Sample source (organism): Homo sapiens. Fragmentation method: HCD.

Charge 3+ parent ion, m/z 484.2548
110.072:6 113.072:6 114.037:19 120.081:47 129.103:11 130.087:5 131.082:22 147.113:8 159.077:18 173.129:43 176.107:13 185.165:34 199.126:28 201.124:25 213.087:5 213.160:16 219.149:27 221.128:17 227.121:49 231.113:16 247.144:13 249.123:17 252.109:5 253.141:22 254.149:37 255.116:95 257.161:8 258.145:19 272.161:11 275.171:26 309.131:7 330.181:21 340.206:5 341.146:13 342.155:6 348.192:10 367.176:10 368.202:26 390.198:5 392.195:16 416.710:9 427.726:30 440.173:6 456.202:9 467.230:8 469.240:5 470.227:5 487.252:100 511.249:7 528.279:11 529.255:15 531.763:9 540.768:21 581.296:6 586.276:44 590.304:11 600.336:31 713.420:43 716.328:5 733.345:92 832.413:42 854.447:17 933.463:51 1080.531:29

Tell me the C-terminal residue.
K (lysine).

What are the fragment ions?
110.072 (Imm-H), 120.081 (Imm-F), 129.103 (y(1)-H2O), 130.087 (y(1)-NH3), 131.082 (a(2)), 147.113 (y(1)), 159.077 (b(2)), 254.149 (b(3)-H2O), 272.161 (b(3)), 309.131 (GHN internal), 330.181 (VFT-H2O internal), 342.155 (FGH internal), 348.192 (VFT internal), 367.176 (y(6)^2), 392.195 (y(3)), 416.710 (y(7)^2), 440.173 (GHNM internal), 456.202 (FGHN internal), 467.230 (y(8)^2), 511.249 (y(4)-H2O), 529.255 (y(4)), 531.763 (y(9)-H2O^2), 540.768 (y(9)^2), 581.296 (y(10)-H2O^2), 586.276 (y(5)), 590.304 (y(10)^2), 733.345 (y(6)), 832.413 (y(7)), 933.463 (y(8)), 1080.531 (y(9))

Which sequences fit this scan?
* ASLVFTVFGHNMK | firm

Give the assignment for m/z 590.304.
Ion y(10)^2 is the peak at m/z 590.304: the last 10 residues (VFTVFGHNMK), charge 2+.

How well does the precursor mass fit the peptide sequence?
Calculation gives m/z 484.2552, hence an error of -0.9 ppm.

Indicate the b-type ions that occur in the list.
b2 and b3.